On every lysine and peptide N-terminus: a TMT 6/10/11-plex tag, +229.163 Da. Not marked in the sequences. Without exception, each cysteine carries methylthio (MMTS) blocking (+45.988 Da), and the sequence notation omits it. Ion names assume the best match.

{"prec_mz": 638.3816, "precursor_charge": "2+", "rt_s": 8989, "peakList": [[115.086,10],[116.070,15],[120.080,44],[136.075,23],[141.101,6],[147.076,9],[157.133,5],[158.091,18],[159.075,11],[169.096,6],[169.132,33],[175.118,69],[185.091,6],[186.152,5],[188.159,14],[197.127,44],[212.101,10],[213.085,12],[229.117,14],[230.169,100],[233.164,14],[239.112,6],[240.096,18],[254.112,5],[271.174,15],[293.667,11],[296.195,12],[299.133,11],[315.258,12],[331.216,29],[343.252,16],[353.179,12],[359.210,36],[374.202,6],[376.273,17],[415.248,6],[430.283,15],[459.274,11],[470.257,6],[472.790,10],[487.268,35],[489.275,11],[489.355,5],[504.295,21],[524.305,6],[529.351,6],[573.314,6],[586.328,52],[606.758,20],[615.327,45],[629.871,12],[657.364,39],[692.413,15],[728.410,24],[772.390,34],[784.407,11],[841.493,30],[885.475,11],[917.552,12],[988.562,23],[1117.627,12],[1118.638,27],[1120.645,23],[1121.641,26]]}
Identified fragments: 120.080 -> imm(F), 158.091 -> y1-NH3, 175.118 -> y1, 230.169 -> tag ion, 271.174 -> y2-NH3, 331.216 -> a1, 359.210 -> b1, 459.274 -> y7^2, 487.268 -> b2, 615.327 -> b3, 629.871 -> parent-NH3^2, 728.410 -> b4, 841.493 -> b5, 917.552 -> y7, 988.562 -> b6
Top hit: EQQLLFIR
How sure: 0.99
Chemical formula: C56[13C]4H99N14[15N]O15
Calculated mass: 1274.7550 Da
Mass error: -4.9 ppm
Cleavages seen: 7 of 7
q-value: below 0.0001
Protein match: Choline/ethanolamine kinase (Chkb, O54783)
Position in protein: 307-314
Organism: Rattus norvegicus
Residues the ladder does not order: none

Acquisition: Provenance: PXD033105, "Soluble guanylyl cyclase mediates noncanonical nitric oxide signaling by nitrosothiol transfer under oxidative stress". Organisms in this study: Mus musculus and Rattus norvegicus. The proteins underwent trypsin digestion. The data come from Q Exactive HF.